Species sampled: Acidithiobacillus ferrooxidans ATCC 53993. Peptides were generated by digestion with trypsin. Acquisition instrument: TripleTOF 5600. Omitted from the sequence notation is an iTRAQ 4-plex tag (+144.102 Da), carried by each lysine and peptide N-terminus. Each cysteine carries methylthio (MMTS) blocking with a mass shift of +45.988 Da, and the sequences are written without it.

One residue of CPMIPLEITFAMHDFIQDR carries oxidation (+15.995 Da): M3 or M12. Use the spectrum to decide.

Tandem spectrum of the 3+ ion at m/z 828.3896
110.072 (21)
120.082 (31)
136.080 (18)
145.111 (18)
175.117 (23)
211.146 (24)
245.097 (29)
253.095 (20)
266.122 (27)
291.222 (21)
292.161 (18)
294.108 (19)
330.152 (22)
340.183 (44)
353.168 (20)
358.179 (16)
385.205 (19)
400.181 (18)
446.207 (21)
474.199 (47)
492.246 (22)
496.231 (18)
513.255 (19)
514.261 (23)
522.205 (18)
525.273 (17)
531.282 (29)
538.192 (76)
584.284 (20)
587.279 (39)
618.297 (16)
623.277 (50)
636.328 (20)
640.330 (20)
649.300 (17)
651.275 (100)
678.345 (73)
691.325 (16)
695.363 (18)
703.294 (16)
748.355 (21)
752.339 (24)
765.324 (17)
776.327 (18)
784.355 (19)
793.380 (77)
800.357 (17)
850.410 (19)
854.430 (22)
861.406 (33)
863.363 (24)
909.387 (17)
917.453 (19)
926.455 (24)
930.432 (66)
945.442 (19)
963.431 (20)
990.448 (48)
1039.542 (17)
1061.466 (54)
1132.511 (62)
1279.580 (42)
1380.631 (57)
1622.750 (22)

It is M3, and not M12, that fits b3 at 538.192, b4 at 651.275 and y9 at 1132.511. The modification is placed on M3, which gives CPM(ox)IPLEITFAMHDFIQDR.

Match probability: 99%
Ions assigned: 175.12: y1; 531.28: y4; 678.35: y5; 793.38: y6; 930.43: y7; 1061.47: y8; 1132.51: y9; 1279.58: y10; 1380.63: y11; 1622.75: y13; 294.11: b1; 538.19: b3; 651.28: b4; 861.41: b6; 990.45: b7; 514.26: y4-NH3; 587.28: b4-CH4SO; 926.46: b7-CH4SO; 1039.54: b8-CH4SO; 623.28: a4; 340.18: internal-PLE; 358.18: internal-PM(ox)I; 110.07: imm(H); 120.08: imm(F)